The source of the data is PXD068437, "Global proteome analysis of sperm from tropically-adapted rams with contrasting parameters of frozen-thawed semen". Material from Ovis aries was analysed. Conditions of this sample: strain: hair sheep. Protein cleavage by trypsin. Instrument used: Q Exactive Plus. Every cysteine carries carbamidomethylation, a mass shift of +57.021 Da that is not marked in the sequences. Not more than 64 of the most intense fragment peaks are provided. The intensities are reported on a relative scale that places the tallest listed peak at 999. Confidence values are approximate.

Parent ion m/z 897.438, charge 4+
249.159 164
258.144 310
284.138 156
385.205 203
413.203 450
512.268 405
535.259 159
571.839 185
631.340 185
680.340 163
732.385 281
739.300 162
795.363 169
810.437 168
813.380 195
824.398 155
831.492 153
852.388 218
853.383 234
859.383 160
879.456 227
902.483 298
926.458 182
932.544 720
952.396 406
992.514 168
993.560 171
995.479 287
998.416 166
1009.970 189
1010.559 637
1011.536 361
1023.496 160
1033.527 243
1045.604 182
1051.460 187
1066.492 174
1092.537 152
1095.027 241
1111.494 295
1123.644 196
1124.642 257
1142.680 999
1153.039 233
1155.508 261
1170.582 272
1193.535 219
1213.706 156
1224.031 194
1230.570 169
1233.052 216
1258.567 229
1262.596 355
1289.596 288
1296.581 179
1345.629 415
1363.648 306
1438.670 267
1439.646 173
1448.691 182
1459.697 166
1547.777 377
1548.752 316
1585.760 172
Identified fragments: {"258.144": "a3", "631.340": "y6", "732.385": "y7", "810.437": "b8", "879.456": "b9-H2O", "902.483": "y9", "1009.970": "y18^2+", "1010.559": "b10", "1033.527": "y10", "1095.027": "y20^2+", "1123.644": "b11", "1124.642": "b11 isotope", "1170.582": "y11", "1224.031": "y22-NH3^2+", "1345.629": "y24^2+", "1438.670": "b14-NH3"}
Suggested sequence: VGEKPLADSILCDGLTDAFHNYHMGITAENVAK, probability 90%
Mods: only the fixed ones | Molecular formula: C156H244N42O51S2 | Calculated mass: 3585.7232 Da | Bond coverage: 11 of 32 | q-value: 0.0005 | Stretches of unproven order: V1-D8, C12-D13, G14-L15, T16-Y22, G25-I26, A28-K33